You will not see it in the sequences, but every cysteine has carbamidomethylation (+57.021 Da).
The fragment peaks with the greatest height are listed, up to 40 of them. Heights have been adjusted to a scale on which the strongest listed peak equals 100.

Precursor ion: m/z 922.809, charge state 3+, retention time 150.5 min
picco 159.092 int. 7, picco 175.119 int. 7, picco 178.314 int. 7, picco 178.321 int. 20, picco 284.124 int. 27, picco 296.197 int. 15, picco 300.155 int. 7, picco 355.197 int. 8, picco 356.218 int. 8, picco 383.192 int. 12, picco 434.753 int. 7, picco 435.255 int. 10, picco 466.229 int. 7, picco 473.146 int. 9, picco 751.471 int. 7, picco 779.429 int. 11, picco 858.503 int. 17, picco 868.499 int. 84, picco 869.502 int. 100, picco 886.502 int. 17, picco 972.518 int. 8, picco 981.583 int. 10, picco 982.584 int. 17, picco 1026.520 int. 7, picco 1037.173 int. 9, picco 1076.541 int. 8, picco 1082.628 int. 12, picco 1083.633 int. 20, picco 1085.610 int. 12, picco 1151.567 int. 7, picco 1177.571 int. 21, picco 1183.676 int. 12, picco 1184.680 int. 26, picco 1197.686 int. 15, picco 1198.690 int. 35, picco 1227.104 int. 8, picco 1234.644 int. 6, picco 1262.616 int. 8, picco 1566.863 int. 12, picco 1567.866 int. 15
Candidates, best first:
  VTLVSDTALEDSLAESLKFEGEAVSR 60%
Observed mass: 2765.405 Da
Peak labels: y(1) (175.119), y(20)^2 (1076.541), y(22)^2 (1177.571), y(23)^2 (1227.104), b(3)-H2O (296.197)

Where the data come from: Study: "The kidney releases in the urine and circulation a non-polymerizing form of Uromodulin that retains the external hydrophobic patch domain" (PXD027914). Recorded for this sample: organism: Homo sapiens; method: Orbitrap Fusion Lumos, trypsin digest, EThcD. Proteins were subjected to digestion with trypsin. The fragments were produced by HCD.